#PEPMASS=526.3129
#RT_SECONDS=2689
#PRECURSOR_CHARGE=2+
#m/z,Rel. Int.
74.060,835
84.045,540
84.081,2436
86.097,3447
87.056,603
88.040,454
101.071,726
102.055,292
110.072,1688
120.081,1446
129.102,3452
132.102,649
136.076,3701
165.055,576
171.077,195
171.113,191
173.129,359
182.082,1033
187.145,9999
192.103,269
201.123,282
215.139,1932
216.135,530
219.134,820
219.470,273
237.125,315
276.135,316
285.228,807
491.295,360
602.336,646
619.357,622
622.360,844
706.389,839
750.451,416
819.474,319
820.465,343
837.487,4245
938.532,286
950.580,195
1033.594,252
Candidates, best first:
* TLSKKFQSL	99%
Modified residues: none | Chemical formula: C48H82N12O14 | Share of listed intensity explained: 65% | Backbone bonds with an ion: 6 of 8 | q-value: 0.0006 | Source protein: Golgin subfamily B member 1 (GOLGB1, Q14789) | Protein positions: 1737-1745 | Neutral mass: 1050.611 Da | Order not shown by the fragments: K5-Q7
Fragment ions: a1 at 74.060, immonium Q-NH3 at 84.045, immonium K-NH3 at 84.081, immonium L/I at 86.097, immonium Q at 101.071, immonium F at 120.081, y1 at 132.102, a2 at 187.145, y2-H2O at 201.123, b2 at 215.139, SK internal at 216.135, y2 at 219.134, FQ internal at 276.135, SKKF internal at 491.295, y5 at 622.360, y6 at 750.451, y7-H2O at 819.474, y7-NH3 at 820.465, y7 at 837.487, y8 at 950.580

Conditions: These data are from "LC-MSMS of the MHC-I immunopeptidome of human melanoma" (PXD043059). Sample origin: Homo sapiens. The sample: extract: MHC class I immunoprecipitated peptides. Protease digestion: not performed. The instrument in this experiment was orbitrap.